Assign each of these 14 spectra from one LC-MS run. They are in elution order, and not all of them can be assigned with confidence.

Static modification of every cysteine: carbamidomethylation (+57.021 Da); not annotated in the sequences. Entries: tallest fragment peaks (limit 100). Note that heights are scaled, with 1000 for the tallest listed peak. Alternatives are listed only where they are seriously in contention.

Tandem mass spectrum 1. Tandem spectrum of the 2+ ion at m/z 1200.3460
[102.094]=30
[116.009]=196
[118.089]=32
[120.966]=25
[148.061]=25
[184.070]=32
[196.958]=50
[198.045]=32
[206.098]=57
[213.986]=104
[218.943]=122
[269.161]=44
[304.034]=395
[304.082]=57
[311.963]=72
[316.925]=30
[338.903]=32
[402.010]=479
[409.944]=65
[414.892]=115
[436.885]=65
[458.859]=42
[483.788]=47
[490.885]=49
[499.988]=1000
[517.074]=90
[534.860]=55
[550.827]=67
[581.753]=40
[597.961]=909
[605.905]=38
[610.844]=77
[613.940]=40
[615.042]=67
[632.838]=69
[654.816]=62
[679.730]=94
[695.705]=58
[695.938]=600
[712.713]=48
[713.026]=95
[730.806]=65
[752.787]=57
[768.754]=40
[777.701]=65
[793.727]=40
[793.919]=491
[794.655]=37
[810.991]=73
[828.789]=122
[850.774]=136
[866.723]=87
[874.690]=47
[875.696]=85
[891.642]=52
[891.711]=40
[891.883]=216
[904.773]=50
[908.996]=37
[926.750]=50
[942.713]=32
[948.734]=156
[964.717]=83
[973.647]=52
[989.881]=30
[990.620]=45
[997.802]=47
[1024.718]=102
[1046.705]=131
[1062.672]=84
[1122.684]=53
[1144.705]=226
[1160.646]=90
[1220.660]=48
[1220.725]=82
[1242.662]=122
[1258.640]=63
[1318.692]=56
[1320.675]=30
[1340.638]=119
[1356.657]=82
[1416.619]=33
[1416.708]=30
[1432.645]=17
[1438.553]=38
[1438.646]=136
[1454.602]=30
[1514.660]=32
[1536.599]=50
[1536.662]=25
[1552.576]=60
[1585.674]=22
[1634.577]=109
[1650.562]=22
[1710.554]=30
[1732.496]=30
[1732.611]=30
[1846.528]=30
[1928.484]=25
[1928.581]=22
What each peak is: no assignments
Possible sequences: no confident match

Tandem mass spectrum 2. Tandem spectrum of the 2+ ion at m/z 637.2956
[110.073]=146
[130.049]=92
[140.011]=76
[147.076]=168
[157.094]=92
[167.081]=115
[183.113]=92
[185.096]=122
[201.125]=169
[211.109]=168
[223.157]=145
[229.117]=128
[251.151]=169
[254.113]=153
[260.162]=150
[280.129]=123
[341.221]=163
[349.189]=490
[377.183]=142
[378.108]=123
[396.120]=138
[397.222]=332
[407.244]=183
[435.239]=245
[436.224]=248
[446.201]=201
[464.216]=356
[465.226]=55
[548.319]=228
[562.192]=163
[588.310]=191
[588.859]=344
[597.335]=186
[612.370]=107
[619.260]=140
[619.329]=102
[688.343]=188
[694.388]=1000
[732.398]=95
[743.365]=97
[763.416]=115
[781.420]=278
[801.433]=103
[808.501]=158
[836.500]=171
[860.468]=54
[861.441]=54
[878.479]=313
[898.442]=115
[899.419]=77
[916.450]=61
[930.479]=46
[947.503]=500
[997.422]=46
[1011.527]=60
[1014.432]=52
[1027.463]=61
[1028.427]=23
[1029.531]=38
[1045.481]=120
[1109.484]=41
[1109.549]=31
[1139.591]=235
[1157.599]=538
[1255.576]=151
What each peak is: 201.13: a2+, 211.11: b2-H2O+, 229.12: b2+, 378.11: b3-H2O+, 396.12: b3+, 562.19: b5-H2O+, 588.31: precursor-H3PO4++, 694.39: y6+, 763.42: y7-H2O+, 781.42: y7+, 860.47: y8-H2O+, 861.44: y8-NH3+, 878.48: y8+, 947.50: y9-H3PO4+, 1027.46: y9-H2O+, 1045.48: y9+, 1109.48: b10-H2O+
Possible sequences: {"EVS[Phospho]PSFGVLMK": 0.40, "anything else": 0.60}

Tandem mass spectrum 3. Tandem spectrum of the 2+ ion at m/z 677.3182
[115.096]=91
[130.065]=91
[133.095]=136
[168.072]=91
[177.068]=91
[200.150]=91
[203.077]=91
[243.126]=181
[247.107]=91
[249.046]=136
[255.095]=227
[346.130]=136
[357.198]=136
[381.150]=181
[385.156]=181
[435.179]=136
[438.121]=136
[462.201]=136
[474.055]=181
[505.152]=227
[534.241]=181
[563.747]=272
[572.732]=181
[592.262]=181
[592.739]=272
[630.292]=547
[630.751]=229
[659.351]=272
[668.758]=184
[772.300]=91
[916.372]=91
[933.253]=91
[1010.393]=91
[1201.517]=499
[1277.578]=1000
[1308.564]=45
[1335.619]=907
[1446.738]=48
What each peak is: no assignments
Possible sequences: unassigned

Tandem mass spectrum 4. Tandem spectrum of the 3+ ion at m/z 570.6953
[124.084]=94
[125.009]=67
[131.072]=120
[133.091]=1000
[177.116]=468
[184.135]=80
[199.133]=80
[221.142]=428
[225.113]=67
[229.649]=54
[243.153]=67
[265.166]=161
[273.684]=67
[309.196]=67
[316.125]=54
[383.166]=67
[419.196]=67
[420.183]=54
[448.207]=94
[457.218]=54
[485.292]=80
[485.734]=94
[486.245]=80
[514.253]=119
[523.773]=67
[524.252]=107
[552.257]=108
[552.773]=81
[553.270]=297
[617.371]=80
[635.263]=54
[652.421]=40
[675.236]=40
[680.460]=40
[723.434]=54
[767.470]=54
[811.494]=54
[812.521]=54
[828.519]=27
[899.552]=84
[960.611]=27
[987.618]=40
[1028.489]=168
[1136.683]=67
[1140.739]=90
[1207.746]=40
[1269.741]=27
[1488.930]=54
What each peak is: no assignments
Possible sequences: none found

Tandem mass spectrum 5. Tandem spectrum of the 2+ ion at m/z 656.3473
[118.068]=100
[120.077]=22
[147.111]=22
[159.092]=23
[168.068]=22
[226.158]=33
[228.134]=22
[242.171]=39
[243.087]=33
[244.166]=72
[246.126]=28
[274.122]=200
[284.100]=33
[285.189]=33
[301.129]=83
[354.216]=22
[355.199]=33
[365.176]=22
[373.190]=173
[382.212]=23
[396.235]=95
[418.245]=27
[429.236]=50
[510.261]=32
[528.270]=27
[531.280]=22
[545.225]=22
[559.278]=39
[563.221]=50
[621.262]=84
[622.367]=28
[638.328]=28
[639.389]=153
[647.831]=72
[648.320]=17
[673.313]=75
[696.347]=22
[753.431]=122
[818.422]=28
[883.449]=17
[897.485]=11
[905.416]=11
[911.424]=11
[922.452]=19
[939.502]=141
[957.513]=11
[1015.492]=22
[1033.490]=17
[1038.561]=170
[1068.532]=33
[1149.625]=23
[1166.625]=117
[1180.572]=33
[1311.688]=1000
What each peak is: no assignments
Possible sequences: unknown

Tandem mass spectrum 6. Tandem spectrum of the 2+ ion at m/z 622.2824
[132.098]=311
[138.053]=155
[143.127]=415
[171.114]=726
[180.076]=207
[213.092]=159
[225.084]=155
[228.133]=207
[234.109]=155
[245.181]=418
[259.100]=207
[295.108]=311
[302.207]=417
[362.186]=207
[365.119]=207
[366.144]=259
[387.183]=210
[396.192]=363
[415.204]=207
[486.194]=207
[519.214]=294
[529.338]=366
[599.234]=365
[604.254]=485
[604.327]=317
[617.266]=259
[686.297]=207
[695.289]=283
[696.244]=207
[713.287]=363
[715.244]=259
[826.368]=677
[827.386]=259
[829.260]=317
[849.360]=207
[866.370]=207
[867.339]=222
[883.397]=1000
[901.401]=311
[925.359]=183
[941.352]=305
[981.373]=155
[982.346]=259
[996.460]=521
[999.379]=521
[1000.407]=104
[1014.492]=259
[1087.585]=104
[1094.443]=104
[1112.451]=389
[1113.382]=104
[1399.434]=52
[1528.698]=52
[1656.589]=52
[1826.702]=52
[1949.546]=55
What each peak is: no assignments
Possible sequences: unassigned

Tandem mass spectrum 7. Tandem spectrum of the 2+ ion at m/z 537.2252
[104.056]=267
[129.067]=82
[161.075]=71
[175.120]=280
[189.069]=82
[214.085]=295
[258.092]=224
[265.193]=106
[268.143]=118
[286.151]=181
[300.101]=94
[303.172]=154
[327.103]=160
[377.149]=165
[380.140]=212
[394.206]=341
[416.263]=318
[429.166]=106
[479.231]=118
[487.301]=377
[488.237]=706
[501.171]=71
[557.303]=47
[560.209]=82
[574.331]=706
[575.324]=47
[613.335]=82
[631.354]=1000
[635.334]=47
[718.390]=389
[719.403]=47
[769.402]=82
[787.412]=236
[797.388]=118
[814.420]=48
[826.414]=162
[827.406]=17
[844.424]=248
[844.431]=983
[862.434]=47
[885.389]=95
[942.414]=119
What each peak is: 161.08: a2+, 175.12: y1+, 189.07: b2+, 258.09: b3-H3PO4+, 286.15: y2-NH3+, 303.17: y2+, 394.21: y8-H3PO4++, 416.26: y3+, 487.30: y4+, 488.24: precursor-H3PO4++, 557.30: y5-NH3+, 560.21: b7-H3PO4+, 574.33: y5+, 613.34: y6-H2O+, 631.35: y6+, 718.39: y7+, 787.41: y8-H3PO4+, 844.42: y9-H3PO4+, 885.39: y8+, 942.41: y9+
Possible sequences: {"MGS[Phospho]SGSALQR": 0.98}
PTMs: phosphorylation on S3 | Calculated mass: 1072.4373 Da | Matched intensity: 63%

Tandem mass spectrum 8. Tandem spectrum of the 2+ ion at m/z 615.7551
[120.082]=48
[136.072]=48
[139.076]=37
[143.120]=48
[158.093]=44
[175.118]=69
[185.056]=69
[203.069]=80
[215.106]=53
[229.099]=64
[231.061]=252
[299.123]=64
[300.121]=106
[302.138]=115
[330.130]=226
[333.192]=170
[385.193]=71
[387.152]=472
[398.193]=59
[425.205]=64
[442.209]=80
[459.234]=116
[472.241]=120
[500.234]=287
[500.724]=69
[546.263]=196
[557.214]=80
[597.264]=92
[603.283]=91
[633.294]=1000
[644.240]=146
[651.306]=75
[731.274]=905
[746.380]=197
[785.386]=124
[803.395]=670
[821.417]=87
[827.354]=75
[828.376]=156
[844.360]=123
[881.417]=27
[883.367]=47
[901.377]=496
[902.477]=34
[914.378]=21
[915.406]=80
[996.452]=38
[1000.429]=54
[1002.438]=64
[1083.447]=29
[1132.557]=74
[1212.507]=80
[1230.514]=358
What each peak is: 158.09: y1-NH3+, 175.12: y1+, 203.07: a2+, 231.06: b2+, 302.14: a3+, 330.13: b3+, 333.19: y3+, 387.15: b4+, 459.23: y5-H3PO4+, 472.24: a5+, 500.23: b5+, 500.72: y10++, 546.26: y6-H3PO4+, 557.21: y5+, 633.29: y7-H3PO4+, 644.24: y6+, 731.27: y7+, 746.38: y8-H3PO4+, 803.40: y9-H3PO4+, 844.36: y8+, 883.37: y9-H2O+, 901.38: y9+, 902.48: y10-H3PO4+, 1000.43: y10+
Possible sequences: {"DDVGISSGS[Phospho]GTR": 0.95}
PTMs: phosphorylation on S9 | Calculated mass: 1229.4925 Da | Matched intensity: 72%

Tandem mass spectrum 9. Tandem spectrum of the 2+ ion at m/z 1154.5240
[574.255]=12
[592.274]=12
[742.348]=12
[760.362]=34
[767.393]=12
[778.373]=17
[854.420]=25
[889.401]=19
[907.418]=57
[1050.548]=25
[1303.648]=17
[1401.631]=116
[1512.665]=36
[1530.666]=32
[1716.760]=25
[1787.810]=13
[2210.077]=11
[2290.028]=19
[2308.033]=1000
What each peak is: 592.27: b7+, 760.36: b9-H2O+, 767.39: y7+, 778.37: b9+, 854.42: y8+, 889.40: b10-H2O+, 907.42: b10+, 1050.55: y10+, 1303.65: y13-H3PO4+, 1401.63: y13+, 1512.67: y14-H2O+, 1530.67: y14+, 1716.76: y16+, 1787.81: y17+, 2308.03: precursor+
Possible sequences: {"FGASSAASVEPSS[Phospho]PVSSYADALK": 0.65, "FGASSAASVEPS[Phospho]SPVSSYADALK": 0.20}
The fragments leave the site open.

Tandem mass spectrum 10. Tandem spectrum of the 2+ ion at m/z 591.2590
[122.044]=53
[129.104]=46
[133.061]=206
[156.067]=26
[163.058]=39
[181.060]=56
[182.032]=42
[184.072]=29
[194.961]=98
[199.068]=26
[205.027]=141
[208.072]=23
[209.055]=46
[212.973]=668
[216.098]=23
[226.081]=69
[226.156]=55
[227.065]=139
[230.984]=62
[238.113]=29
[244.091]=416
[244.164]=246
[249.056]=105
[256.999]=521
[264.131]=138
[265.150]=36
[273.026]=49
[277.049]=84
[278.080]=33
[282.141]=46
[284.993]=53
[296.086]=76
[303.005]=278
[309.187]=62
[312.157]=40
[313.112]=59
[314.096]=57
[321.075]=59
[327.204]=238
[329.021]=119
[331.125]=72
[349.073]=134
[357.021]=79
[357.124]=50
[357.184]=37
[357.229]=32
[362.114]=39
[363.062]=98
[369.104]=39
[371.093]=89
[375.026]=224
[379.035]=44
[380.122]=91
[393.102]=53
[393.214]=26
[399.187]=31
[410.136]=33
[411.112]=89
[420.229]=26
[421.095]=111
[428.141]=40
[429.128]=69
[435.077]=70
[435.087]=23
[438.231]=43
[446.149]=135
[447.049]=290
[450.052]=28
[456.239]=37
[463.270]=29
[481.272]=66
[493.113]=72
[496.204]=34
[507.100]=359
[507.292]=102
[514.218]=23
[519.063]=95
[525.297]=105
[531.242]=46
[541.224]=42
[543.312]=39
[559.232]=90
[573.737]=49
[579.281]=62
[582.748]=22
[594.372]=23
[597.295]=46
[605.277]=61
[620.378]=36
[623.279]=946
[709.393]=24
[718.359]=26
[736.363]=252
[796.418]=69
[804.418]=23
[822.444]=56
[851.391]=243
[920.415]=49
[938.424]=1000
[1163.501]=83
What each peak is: 129.10: y1-H2O+, 216.10: a2+, 226.08: b2-H2O+, 226.16: y2-H2O+, 227.07: b2-NH3+, 244.09: b2+, 244.16: y2+, 313.11: b3-H2O+, 314.10: b3-NH3+, 327.20: y3-H3PO4+, 331.13: b3+, 380.12: internal PTT[Phospho], 428.14: b4-H2O+, 429.13: b4-NH3+, 446.15: b4+, 525.30: y5-H3PO4+, 531.24: a5+, 541.22: b5-H2O+, 559.23: b5+, 582.75: precursor-NH3++, 605.28: y5-H2O+, 623.28: y5+, 718.36: y6-H2O+, 736.36: y6+, 851.39: y7+, 920.42: y8-H2O+, 938.42: y8+
Possible sequences: {"DQSDIPTT[Phospho]PK": 0.98}
PTMs: phosphorylation on T8 | Calculated mass: 1180.5013 Da | Matched intensity: 43%

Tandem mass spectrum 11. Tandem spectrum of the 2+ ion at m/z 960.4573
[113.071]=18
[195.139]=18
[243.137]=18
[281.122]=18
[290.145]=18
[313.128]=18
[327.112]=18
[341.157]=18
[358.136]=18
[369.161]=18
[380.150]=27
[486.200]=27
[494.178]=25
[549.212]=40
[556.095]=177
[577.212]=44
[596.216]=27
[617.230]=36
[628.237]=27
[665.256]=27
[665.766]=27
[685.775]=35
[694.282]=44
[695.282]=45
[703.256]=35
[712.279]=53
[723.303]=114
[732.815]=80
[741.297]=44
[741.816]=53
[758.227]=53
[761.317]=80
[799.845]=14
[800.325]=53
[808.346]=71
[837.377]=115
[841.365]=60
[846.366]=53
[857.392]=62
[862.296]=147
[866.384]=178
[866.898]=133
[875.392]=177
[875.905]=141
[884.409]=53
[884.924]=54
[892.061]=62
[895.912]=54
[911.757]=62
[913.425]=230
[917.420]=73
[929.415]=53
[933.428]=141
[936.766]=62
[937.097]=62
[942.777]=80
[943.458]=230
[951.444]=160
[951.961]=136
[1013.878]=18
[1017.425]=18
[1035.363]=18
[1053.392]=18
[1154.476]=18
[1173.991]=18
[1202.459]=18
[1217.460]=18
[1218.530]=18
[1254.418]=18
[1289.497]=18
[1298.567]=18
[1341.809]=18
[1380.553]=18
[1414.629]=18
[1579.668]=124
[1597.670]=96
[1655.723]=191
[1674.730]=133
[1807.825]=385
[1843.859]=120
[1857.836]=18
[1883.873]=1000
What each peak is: no assignments
Possible sequences: none found

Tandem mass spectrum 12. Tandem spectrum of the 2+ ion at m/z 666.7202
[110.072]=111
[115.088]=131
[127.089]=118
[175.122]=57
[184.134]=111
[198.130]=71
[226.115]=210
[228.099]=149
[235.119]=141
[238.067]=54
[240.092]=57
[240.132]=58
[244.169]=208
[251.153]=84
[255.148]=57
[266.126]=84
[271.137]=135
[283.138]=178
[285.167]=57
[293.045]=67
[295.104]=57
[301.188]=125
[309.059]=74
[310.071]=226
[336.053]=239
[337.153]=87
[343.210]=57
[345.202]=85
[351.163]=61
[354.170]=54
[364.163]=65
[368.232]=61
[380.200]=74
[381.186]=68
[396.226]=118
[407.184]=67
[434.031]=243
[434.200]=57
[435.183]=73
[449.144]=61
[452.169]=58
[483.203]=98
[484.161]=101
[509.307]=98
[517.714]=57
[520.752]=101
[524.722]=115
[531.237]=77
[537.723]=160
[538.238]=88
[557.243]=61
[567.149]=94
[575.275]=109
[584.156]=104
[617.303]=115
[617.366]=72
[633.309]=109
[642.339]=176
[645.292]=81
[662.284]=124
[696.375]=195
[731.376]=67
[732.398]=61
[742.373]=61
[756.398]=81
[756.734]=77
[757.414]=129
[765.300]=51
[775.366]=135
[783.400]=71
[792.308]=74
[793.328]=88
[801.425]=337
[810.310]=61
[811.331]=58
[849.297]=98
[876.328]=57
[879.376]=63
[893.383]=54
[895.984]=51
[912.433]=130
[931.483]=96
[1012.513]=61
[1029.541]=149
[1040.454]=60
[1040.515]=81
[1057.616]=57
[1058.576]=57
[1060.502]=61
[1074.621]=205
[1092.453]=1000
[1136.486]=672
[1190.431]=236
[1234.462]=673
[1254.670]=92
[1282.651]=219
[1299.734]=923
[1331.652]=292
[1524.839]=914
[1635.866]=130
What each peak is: no assignments
Possible sequences: no confident match

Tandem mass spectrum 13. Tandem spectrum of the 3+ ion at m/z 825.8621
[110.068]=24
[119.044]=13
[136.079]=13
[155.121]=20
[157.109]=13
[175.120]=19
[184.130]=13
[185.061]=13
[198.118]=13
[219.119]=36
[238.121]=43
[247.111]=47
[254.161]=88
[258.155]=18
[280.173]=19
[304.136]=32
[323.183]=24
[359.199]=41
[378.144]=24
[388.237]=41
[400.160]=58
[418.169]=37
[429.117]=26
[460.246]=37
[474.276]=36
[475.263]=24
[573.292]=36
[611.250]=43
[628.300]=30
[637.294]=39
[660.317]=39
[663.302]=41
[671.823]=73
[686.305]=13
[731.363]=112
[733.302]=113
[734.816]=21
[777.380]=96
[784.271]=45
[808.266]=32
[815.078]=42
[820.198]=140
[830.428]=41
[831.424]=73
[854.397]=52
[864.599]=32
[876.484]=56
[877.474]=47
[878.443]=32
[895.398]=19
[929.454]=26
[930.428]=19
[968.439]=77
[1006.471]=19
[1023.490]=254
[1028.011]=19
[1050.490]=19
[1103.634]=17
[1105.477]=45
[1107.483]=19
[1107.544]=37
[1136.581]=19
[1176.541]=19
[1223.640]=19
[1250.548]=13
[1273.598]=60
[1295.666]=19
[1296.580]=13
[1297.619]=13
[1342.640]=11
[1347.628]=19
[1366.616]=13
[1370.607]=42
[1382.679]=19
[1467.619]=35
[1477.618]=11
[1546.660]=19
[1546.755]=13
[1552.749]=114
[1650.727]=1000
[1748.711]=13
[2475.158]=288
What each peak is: no assignments
Possible sequences: no confident match

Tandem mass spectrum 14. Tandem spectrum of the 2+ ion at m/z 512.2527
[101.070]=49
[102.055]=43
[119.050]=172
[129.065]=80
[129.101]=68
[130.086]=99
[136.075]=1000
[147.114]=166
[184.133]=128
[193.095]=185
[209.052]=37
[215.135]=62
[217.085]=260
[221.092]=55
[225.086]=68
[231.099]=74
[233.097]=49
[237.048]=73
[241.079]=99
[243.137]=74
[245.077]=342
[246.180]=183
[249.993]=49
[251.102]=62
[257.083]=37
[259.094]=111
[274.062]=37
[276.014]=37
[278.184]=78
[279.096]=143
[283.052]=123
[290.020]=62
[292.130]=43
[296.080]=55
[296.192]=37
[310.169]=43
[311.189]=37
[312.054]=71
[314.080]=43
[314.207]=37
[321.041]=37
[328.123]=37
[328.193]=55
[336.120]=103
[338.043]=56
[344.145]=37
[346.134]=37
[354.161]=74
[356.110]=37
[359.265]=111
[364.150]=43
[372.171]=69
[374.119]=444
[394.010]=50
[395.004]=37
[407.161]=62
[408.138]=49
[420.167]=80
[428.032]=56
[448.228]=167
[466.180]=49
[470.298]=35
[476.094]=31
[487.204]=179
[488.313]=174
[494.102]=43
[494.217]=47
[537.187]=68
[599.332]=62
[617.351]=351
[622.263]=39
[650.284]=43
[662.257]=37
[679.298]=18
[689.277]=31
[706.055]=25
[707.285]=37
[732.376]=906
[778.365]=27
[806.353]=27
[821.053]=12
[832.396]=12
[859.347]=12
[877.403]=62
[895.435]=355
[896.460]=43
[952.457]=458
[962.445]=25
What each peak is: no assignments
Possible sequences: unassigned

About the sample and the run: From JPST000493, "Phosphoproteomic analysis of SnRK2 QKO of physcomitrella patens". The study looks for phosphoproteins that act downstream of SnRK2 protein kinases in abscisic acid (ABA) signalling in the moss Physcomitrella patens. Phosphoproteomes of a SnRK2 quadruple knockout mutant were measured by label-free LC-MS/MS, presumably alongside wild type. Phosphopeptide analysis by LC-MS/MS on a TripleTOF 5600; identification with Mascot and label-free quantification with Skyline. Sample details: organism: Physcomitrella patens. The peptides come from proteins digested with trypsin. The spectra were recorded on TripleTOF 5600.